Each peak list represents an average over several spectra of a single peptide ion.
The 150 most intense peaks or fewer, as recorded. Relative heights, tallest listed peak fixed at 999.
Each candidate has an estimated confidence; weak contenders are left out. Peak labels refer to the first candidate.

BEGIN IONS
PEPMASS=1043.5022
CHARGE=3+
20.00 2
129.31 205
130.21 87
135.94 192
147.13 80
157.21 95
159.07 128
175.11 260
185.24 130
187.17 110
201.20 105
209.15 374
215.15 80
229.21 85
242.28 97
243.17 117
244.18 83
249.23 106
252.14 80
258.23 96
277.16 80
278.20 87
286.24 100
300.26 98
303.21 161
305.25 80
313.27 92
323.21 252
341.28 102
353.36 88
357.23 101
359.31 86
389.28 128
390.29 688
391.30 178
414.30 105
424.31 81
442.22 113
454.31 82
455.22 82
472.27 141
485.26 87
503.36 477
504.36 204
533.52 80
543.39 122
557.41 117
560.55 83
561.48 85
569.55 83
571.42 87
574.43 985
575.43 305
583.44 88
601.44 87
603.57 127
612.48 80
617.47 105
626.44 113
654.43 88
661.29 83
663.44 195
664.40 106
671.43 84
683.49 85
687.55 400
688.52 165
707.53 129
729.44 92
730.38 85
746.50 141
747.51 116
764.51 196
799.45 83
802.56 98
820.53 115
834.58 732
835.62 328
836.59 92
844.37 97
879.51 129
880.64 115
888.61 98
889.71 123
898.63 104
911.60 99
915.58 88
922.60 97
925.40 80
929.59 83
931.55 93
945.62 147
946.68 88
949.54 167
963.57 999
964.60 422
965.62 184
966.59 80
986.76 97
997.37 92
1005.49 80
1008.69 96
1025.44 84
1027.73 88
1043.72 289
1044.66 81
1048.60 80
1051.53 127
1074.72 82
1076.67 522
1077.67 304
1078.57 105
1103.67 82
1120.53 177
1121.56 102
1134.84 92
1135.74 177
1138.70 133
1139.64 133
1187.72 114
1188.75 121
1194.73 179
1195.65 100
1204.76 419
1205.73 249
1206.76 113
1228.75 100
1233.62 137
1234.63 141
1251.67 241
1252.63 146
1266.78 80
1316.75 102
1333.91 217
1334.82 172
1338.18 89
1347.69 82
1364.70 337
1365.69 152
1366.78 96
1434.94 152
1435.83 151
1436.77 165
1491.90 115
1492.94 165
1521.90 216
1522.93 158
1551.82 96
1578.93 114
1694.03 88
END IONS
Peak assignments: 175.11 (y1), 303.21 (y2), 390.29 (y3), 503.36 (y4), 574.43 (y5), 687.55 (y6), 834.58 (y7), 963.57 (y8), 1076.67 (y9), 1204.76 (y10), 1333.91 (y11), 1434.94 (y12), 1491.90 (y13), 1578.93 (y14), 209.15 (b2), 323.21 (b3), 663.44 (b6), 764.51 (b7), 879.51 (b8), 1051.53 (b10), 1251.67 (b12), 626.44 (b12^2), 1364.70 (b13), 898.63 (b18^2), 157.21 (y1-H2O), 286.24 (y2-NH3), 557.41 (y5-NH3), 945.62 (y8-H2O), 1187.72 (y10-NH3), 1316.75 (y11-NH3), 305.25 (b3-H2O), 1120.53 (b11-H2O), 1234.63 (b12-NH3), 1347.69 (b13-NH3), 746.50 (y13^2 or b7-H2O), 1233.62 (b12-H2O or y23^2), 159.07 (imm(W)), 391.30 (y3 isotope), 504.36 (y4 isotope), 575.43 (y5 isotope), 664.40 (b6 isotope), 688.52 (y6 isotope), 835.62 (y7 isotope), 946.68 (y8-H2O isotope), 964.60 (y8 isotope), 1077.67 (y9 isotope), 1205.73 (y10 isotope), 1252.63 (b12 isotope), 1334.82 (y11 isotope), 1365.69 (b13 isotope)
Proposed peptide: AHNPGWTN(deam)GDSILADSGTEQLEFIALSQR
Certainty: secure, 98%
PTMs: deamidation on N8
Elemental formula: C135H206N38O48
Share of listed intensity explained: 54%
Bonds covered: 22 of 28
Order not fixed by the main ion series: A1-H2, P4-W6, G9-D10, S11-I12, A14-D15

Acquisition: Organism of origin: Zea mays. Fragmentation by HCD. The fragment scans are low resolution (about ±0.5 m/z).